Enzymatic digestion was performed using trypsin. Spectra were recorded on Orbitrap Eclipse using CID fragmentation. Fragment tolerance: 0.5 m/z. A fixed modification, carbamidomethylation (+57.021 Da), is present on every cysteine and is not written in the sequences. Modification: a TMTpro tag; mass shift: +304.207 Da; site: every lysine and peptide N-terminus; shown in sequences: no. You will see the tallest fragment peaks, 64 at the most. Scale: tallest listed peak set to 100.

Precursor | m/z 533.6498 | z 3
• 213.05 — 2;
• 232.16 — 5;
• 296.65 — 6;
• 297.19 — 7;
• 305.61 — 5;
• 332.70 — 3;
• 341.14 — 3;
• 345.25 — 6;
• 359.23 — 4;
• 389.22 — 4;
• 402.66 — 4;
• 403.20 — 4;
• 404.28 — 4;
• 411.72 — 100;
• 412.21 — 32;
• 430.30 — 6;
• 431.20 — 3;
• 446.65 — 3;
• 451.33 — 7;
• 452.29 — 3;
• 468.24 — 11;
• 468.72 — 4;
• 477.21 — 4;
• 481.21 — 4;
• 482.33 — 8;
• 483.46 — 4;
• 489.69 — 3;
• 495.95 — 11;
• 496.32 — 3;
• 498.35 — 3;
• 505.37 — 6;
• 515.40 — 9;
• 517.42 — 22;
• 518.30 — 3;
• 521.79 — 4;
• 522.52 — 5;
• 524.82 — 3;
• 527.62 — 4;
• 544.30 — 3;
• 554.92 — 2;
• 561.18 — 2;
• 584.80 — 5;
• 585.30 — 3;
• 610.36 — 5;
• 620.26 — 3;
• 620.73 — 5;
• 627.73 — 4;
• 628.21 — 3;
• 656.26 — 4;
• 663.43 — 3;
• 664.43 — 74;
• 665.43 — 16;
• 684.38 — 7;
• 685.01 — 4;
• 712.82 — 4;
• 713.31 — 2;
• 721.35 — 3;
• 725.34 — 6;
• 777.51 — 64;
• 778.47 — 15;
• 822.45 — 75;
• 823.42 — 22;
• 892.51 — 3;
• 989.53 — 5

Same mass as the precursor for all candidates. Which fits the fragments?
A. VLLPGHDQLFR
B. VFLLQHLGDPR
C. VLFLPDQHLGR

C, i.e. VLFLPDQHLGR.

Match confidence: confident
Explained peaks: 232.16 -> y2, 345.25 -> y3, 482.33 -> y4, 610.36 -> y5, 725.34 -> y6, 822.45 -> y7, 411.72 -> y7^2+, 468.24 -> y8^2+, 517.42 -> b2, 664.43 -> b3, 777.51 -> b4, 989.53 -> b6, 684.38 -> b9^2+, 518.30 -> b2 isotope, 665.43 -> b3 isotope, 778.47 -> b4 isotope, 823.42 -> y7 isotope